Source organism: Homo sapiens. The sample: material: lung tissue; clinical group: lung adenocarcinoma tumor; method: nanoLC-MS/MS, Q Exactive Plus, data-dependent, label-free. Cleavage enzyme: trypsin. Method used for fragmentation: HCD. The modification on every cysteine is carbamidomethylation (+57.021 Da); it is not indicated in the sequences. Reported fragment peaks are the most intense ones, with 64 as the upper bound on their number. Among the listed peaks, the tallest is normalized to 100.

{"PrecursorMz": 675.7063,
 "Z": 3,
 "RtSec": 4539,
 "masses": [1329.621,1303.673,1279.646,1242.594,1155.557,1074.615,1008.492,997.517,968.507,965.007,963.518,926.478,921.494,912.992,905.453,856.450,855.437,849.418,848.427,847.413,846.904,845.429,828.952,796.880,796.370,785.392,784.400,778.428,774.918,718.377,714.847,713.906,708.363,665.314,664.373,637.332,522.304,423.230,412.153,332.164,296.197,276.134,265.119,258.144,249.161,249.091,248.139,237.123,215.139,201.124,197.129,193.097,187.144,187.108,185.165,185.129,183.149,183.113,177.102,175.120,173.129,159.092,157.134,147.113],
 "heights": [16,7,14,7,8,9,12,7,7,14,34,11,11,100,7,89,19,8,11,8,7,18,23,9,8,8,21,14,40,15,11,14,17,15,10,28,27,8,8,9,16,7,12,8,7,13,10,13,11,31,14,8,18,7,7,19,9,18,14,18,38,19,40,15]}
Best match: VTLYLRPGQAAAFN[+0.9840]VTFR - high
Chemical formula: C94H145N25O25
Monoisotopic mass: 2024.0843 Da
Error: +6.3 ppm
Explained intensity: 53%
Bond coverage: 13 of 17
Protein match: Integrin beta-2 (ITGB2, P05107)
Position in protein: 103-120
Species: Homo sapiens
Precursor neutral mass: 2024.097 Da
Fragment matches: a(2) = 173.129, y(1) = 175.120, b(2)-H2O = 183.113, internal TL-CO = 187.144, internal TL-H2O = 197.129, b(2) = 201.124, internal TL = 215.139, b(3)-H2O = 296.197, y(4) = 522.304, y(5) = 637.332, y(13)++ = 718.377, y(14)++ = 774.918, y(6) = 784.400, y(7) = 855.437, y(15)++ = 856.450, y(16)++ = 912.992, y(8) = 926.478, y(17)++ = 963.518, y(9) = 997.517, y(12) = 1279.646